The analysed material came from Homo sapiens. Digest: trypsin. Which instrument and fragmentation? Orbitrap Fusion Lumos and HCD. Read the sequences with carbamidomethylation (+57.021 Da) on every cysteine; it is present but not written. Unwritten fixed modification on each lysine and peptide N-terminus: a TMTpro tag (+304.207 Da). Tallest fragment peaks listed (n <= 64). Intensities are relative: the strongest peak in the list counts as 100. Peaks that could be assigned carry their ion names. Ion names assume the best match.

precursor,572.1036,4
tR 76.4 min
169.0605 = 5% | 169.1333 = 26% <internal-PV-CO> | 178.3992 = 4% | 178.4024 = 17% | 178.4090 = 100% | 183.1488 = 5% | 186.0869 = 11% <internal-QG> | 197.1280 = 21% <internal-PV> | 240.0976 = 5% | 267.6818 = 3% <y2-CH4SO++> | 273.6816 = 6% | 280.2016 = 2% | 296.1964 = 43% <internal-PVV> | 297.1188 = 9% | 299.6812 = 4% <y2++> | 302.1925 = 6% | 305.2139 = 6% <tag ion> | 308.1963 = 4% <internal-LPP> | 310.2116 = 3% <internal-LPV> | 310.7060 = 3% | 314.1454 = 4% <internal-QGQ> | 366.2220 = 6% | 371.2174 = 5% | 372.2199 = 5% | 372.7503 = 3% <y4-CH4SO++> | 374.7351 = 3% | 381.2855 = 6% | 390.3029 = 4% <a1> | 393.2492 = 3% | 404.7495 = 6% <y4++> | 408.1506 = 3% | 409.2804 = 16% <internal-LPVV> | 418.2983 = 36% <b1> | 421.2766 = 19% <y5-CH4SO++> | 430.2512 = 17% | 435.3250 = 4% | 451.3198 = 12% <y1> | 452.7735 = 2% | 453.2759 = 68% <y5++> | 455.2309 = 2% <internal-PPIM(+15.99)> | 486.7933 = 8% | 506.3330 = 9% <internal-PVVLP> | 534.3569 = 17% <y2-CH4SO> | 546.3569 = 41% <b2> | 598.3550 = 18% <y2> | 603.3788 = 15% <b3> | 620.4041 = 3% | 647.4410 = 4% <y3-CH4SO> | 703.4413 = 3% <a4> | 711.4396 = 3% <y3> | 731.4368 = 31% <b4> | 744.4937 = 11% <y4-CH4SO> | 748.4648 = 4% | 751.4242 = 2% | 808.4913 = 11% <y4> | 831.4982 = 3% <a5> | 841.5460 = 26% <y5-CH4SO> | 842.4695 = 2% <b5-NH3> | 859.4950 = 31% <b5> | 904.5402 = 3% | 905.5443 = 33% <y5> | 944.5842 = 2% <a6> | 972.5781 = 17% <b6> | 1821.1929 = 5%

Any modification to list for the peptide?
Yes, the peptide has oxidation on M14.

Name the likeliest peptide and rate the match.
  LQGQQLPVVLPPIM(+15.99)K - 99%

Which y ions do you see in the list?
y1, y2, y3, y4 and y5.

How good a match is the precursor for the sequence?
The calculated value is m/z 572.1032, and the resulting error is +0.7 ppm.